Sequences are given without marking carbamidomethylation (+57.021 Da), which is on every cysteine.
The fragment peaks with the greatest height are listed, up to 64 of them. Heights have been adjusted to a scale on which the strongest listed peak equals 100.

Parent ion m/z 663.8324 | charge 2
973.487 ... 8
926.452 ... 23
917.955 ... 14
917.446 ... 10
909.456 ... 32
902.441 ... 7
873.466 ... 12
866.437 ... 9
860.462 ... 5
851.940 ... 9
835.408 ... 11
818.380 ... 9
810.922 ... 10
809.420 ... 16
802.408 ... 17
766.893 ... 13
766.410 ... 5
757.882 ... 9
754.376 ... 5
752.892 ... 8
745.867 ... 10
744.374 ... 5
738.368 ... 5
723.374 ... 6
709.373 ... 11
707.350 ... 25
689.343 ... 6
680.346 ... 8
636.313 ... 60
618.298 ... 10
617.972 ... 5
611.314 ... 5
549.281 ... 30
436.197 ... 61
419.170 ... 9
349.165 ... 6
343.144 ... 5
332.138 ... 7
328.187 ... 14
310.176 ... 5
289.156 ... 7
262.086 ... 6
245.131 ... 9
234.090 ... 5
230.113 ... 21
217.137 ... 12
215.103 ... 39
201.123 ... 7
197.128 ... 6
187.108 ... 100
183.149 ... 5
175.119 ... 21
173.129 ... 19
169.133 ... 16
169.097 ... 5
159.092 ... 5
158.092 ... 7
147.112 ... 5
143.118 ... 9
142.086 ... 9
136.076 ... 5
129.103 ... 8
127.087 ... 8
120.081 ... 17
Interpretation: [Formyl]-FLTQAVEEAYK (35%)
Observed mass: 1325.650 Da
Marked peaks: 120.081 (immonium F), 129.103 (y1-18), 136.076 (immonium Y), 147.112 (y1), 289.156 (b2), 310.176 (y2), 738.368 (y6), 809.420 (y7)

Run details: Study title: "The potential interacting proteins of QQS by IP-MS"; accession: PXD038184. The material is from Arabidopsis thaliana. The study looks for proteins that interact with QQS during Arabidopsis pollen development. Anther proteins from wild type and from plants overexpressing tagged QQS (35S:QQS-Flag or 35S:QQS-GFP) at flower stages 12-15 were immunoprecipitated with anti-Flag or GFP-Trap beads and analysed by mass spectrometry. Sample conditions: material: anthers; time: flower stage 12-15; extract: immunoprecipitate. Peptides were produced with trypsin as the protease. Spectra from LTQ, fragmentation method HCD.